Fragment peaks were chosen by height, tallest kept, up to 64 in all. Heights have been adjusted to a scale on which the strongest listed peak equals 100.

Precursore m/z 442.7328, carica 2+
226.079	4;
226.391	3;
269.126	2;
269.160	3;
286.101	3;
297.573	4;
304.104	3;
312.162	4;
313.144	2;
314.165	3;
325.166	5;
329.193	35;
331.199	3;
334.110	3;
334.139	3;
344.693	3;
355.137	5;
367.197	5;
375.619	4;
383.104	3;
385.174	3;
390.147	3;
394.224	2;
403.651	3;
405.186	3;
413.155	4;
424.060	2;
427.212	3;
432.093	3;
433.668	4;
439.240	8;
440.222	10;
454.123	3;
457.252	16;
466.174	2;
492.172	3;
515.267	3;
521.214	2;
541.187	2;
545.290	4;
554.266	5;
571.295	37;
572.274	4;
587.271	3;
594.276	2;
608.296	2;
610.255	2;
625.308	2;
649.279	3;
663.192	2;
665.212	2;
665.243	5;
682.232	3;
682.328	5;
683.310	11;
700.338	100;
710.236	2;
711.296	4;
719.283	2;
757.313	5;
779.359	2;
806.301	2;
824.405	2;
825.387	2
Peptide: AIENQPGR, 0.99
PTMs: none; Elemental formula: C36H61N13O13; Theoretical neutral mass: 883.4512 Da; Mass error: -0.1 ppm; Matched intensity: 58%; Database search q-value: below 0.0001; Protein match: Phosphogluconate dehydratase (edd, A0A0H3CB86); Observed mass: 883.451 Da; Order not fixed by the main ion series: A1-I2, P6-R8
What each peak is: y3 at 329.193, y4 at 457.252, y5 at 571.295, y6 at 700.338, y4-H2O at 439.240, y4-NH3 at 440.222, y5-NH3 at 554.266, y6-H2O at 682.328, y6-NH3 at 683.310

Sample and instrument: organism=Caulobacter vibrioides NA1000. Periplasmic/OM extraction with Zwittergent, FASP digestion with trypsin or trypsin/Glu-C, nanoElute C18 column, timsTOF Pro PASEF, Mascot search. Recorded for this sample: strain: NA1000; medium: PYE. Proteins were cut into peptides with trypsin. MS used: timsTOF Pro.